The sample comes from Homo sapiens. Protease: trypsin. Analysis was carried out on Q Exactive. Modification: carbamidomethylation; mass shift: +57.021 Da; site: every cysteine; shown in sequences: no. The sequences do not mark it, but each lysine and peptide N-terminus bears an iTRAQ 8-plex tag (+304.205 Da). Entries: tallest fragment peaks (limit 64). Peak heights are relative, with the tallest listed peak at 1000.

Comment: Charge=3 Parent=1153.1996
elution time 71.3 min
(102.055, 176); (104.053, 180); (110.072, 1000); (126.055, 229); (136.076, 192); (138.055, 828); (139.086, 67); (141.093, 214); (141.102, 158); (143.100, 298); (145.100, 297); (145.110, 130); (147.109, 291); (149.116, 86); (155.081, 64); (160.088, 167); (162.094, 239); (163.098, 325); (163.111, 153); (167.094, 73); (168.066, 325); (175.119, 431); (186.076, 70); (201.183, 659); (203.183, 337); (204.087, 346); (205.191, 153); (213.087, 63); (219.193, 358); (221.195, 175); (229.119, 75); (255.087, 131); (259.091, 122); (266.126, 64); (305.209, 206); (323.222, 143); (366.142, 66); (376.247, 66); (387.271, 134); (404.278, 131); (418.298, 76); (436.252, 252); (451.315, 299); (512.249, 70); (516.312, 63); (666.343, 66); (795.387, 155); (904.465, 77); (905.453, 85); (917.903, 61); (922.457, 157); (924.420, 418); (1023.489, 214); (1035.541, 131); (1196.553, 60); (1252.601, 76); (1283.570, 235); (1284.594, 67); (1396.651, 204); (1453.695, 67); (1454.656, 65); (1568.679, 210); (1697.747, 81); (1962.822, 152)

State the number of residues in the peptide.
It has 27 residues.

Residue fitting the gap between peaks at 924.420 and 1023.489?
Gap of 99.069 observed, consistent with residue mass 99.068 for valine (V).

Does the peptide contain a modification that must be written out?
No modifications to list.

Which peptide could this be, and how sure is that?
MTEEEVEMLVAGHEDSNGCINYEELVR
Reliability: very strong, 99%

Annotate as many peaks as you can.
Imm-H (110.072), y1 (175.119), b5 (924.420), b1 (436.252), b8 (1283.570), b6 (1023.489), y13 (1568.679), intact tag (305.209), b9 (1396.651), Imm-Y (136.076), Imm-M (104.053), Imm-E (102.055), y7 (922.457), b4 (795.387), y17 (1962.822), y3 (387.271), y8 (1035.541), y7-NH3 (905.453), y14 (1697.747), y7-H2O (904.465), y10 (1252.601), y12 (1453.695), b3 (666.343), internal AGH (266.126), y4 (516.312), y15 2+ (917.903)

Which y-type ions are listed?
y1, y3, y4, y7, y8, y10, y12, y13, y14, y15 and y17.

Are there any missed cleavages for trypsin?
No, none.

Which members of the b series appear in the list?
b1, b3, b4, b5, b6, b8 and b9.